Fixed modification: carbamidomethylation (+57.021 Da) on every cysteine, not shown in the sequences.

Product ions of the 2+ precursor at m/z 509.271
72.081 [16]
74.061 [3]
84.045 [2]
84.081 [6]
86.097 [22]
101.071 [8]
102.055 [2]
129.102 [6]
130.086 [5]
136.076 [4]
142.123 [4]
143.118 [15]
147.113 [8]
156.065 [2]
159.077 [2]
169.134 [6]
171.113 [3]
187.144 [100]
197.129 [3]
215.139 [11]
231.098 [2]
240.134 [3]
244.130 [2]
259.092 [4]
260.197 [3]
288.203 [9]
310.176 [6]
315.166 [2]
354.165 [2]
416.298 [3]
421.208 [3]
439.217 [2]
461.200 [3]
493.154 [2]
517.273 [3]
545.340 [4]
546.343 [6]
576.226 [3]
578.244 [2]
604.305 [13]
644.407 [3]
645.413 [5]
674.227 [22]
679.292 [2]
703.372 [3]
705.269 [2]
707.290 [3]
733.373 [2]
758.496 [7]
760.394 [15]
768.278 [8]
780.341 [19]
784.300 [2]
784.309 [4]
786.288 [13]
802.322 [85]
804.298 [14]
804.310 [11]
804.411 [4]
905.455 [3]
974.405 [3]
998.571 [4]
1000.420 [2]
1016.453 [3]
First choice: ASVGVSGGDIR
P(correct): 0.99
Alternatives: nothing close
PTMs: none
Calculated monoisotopic mass: 1016.5251 Da
Explained intensity: 16%
Bonds covered: 6 of 10
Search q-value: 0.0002
Protein's organism: Nitrososphaera viennensis
Peak identities: 288.203 = y2, 517.273 = y5, 604.305 = y6, 703.372 = y7, 760.394 = y8, 159.077 = b2, 315.166 = b4, 240.134 = b3-H2O, 72.081 = imm V, 86.097 = imm L/I

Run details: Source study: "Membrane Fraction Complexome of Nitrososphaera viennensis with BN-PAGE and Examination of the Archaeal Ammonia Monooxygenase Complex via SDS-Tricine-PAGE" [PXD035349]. Sample from Nitrososphaera viennensis EN76. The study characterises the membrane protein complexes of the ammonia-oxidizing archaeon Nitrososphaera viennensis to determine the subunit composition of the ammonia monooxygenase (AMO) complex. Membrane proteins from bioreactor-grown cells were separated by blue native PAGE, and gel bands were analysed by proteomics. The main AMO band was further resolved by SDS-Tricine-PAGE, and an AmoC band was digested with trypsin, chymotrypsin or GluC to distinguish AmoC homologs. Protein digestion was performed with trypsin. Acquisition was done on Q Exactive HF. Multiply charged fragments may be listed at their singly charged m/z, since the data were charge-deconvoluted.